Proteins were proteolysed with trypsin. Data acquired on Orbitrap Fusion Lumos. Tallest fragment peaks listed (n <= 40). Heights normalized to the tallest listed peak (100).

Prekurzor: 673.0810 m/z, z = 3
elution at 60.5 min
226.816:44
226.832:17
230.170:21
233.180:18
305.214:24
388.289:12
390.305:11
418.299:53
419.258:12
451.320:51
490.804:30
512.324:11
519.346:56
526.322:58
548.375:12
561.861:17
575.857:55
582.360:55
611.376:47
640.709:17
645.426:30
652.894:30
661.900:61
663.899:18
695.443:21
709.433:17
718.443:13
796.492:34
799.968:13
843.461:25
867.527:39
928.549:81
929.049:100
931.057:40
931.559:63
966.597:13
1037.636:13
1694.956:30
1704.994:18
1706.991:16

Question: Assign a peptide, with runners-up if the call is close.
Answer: (tmtpro)-NK(tmtpro)EAVATIMK(tmtpro) (confidence 0.99)

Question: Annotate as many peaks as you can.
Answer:
451.320: y1+
582.360: y2+
695.443: y3+
796.492: y4+
867.527: y5+
966.597: y6+
1037.636: y7+
419.258: b1+
490.804: b3++
526.322: b4++
575.857: b5++
611.376: b6++
661.900: b7++
718.443: b8++
652.894: b7-H2O++
709.433: b8-H2O++
305.214: intact tag

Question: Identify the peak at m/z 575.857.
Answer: The peak at m/z 575.857 belongs to b5++, i.e. the first 5 residues (NKEAV), charge 2+.